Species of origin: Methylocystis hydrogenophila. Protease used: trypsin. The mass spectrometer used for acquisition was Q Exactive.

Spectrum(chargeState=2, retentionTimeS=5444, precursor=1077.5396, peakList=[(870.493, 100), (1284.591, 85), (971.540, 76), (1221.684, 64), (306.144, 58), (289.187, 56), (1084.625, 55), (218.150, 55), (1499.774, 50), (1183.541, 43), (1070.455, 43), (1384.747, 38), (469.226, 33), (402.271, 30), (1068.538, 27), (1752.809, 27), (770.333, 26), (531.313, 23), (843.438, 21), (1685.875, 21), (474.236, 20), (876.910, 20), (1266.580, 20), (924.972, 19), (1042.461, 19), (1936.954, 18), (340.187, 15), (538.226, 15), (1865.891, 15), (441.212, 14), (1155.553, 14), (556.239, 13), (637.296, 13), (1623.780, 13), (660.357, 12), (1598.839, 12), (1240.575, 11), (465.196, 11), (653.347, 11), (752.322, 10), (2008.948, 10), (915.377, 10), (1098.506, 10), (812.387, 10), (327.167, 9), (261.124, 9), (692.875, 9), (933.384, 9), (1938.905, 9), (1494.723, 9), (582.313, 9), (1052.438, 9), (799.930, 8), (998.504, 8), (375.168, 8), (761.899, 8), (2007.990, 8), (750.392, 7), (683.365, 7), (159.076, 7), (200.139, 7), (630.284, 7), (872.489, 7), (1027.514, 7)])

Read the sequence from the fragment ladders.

The precursor m/z of 1077.5396 at charge 2+ translates to a neutral mass of 2153.065 Da.

Start at 19.018 (water plus a proton) and follow the y series from the C-terminus:
y2 218.150: +199.132 = a gap (could be A + K, in either order)
y3 289.187: +71.037 = A
y4 402.271: +113.084 = L/I
y5 531.313: +129.042 = tentatively E
y6 660.357: +129.044 = E
y8 870.493: +210.136 = a gap (could be L/I + P, in either order)
y9 971.540: +101.047 = T
y10 1084.625: +113.085 = L/I
y11 1221.684: +137.059 = H
y12 1384.747: +163.063 = Y
y13 1499.774: +115.027 = D
y14 1598.839: +99.065 = V
y15 1685.875: +87.036 = S
Gap from the last y ion to MH+: 468.20 = a stretch that the mass alone does not identify

b series, reading in from the N-terminus, initial value a proton (1.007):
b2 159.076: +158.069 = a gap (could be A + S, or G + T, in either order)
b3 306.144: +147.068 = F
b5 556.239: +250.095 = a gap (could be S + Y, in either order)
b7 770.333: +214.094 = a gap (could be D + V, in either order)
b9 1070.455: +300.122 = a gap (could be H + Y, or N + W, in either order)
b10 1183.541: +113.086 = L/I
b11 1284.591: +101.050 = T
b13 1494.723: +210.132 = a gap (could be L/I + P, in either order)
b14 1623.780: +129.057 = E
b15 1752.809: +129.029 = tentatively E
b16 1865.891: +113.082 = L/I
From the final b ion to the whole peptide (MH+ minus water): 270.17 = a stretch that the mass alone does not identify

Between the cleavages of b 306.144 and y 1685.875, by the precursor mass: 163.06 = Y

Result: {158.069}FYSVDYHLT{210.132}E{129.029}LA{199.132}, incomplete where a mass is shown. I and L are not distinguished.

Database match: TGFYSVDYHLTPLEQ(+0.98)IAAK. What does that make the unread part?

158.069 Da is TG, whose residues add up to 158.069.
210.132 Da is PL, whose residues add up to 210.137.
129.029 Da is Q(+0.98), whose residues add up to 129.043.
199.132 Da is AK, whose residues add up to 199.132.
Its calculated mass is 2153.068 Da, and the precursor gives 2153.065.

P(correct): 99%
Peak identities: {"b2": 159.08, "y2-18": 200.14, "y2": 218.15, "y3": 289.19, "b3": 306.14, "int(PLE)": 340.19, "y4": 402.27, "int(YSVD)": 465.20, "int(PLEQ(+0.98))": 469.23, "y5": 531.31, "b5-18": 538.23, "b5": 556.24, "int(PLEQ(+0.98)I)": 582.31, "b6-18": 637.30, "int(PLEQ(+0.98)IA)": 653.35, "y6": 660.36, "y12^2": 692.88, "y13^2": 750.39, "b7-18": 752.32, "b7": 770.33, "y14^2": 799.93, "b14^2": 812.39, "y15^2": 843.44, "y8": 870.49, "b15^2": 876.91, "y16^2": 924.97, "y9": 971.54, "y17^2": 998.50, "a9": 1042.46, "b9-18": 1052.44, "precursor-18^2": 1068.54, "b9": 1070.46, "y10": 1084.63, "a10": 1155.55, "b10": 1183.54, "y11": 1221.68, "b11-18": 1266.58, "b11": 1284.59, "y12": 1384.75, "b13": 1494.72, "y13": 1499.77, "y14": 1598.84, "b14": 1623.78, "y15": 1685.88, "b15": 1752.81, "b16": 1865.89}